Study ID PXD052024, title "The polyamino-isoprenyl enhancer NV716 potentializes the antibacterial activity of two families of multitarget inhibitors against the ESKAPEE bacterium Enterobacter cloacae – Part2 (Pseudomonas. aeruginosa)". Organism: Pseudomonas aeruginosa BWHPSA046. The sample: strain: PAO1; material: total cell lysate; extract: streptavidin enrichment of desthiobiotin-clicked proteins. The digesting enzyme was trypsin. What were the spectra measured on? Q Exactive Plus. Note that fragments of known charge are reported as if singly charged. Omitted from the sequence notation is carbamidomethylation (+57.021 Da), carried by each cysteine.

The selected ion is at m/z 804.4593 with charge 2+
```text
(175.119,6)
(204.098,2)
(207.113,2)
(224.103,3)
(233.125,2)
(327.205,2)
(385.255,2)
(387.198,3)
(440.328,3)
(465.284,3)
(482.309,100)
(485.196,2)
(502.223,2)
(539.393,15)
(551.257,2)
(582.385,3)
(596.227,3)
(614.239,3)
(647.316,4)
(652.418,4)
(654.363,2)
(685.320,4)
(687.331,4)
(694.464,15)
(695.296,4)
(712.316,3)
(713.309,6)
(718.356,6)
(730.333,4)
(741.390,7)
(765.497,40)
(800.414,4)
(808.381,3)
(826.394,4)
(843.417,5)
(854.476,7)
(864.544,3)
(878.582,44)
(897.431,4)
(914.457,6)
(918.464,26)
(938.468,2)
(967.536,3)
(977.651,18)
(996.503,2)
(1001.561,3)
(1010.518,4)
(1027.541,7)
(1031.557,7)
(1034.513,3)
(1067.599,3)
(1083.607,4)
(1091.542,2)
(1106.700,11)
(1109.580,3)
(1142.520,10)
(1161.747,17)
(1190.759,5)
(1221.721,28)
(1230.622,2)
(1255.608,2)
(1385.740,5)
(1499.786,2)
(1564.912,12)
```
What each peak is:
- y1, 175.119
- y3, 385.255
- y4, 482.309
- y6, 694.464
- y7, 765.497
- y8, 878.582
- y9, 977.651
- y10, 1106.700
- y11, 1221.721
- b4, 387.198
- b5, 502.223
- b7, 730.333
- b8, 843.417
- b9, 914.457
- b10, 1027.541
- y4-NH3, 465.284
- b5-NH3, 485.196
- b6-NH3, 614.239
- b7-NH3, 713.309
- b8-NH3, 826.394
- b9-NH3, 897.431
- b10-NH3, 1010.518
- b11-NH3, 1109.580
Proposed peptide: ASGK[+43.0058]DEVIALVPPIR (weak); or [+43.0058]-ASGKDEVIALVPPIR (very weak)
Same sequence; the site is what is uncertain.
Precursor neutral mass: 1606.904 Da